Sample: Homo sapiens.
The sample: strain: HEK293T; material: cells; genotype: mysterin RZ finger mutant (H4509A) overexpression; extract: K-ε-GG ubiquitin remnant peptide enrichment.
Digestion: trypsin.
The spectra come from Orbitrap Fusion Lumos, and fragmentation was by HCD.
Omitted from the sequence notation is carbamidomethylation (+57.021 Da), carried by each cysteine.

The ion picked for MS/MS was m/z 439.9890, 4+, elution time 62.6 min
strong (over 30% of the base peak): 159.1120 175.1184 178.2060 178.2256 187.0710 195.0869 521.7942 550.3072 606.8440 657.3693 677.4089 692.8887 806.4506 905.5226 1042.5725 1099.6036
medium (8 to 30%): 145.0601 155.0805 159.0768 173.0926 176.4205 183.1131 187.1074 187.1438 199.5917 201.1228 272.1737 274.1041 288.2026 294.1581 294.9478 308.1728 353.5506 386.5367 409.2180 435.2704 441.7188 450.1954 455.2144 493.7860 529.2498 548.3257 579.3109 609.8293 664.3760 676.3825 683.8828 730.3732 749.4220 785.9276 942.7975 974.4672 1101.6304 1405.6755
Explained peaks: 175.1184 is y(1), 288.2026 is y(2), 435.2704 is y(3), 677.4089 is y(4), 806.4506 is y(5), 905.5226 is y(6), 1042.5725 is y(7), 521.7942 is y(7)++, 1099.6036 is y(8), 550.3072 is y(8)++, 606.8440 is y(9)++, 657.3693 is y(10)++, 692.8887 is y(11)++, 785.9276 is y(13)++, 187.1074 is b(2), 683.8828 is y(11)-H2O++, 159.1120 is a(2), 145.0601 is internal-SG, 155.0805 is internal-AT-H2O, 159.0768 is internal-GE-CO, 173.0926 is internal-AT, 187.0710 is internal-GE, 195.0869 is internal-GH, 274.1041 is internal-SGE, 294.1581 is internal-GHV, 308.1728 is internal-IGH, 409.2180 is internal-TIGH
Putative peptide: VSGEATIGHVEK(gg)FLR
How sure: almost certain
Molecular formula: C77H125N23O24 | Theoretical neutral mass: 1755.9268 Da | Error: +0.1 ppm | Matched intensity: 65% | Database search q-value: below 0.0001 | Precursor neutral mass: 1755.927 Da | Order taken from the database: V1-S2, G3-E4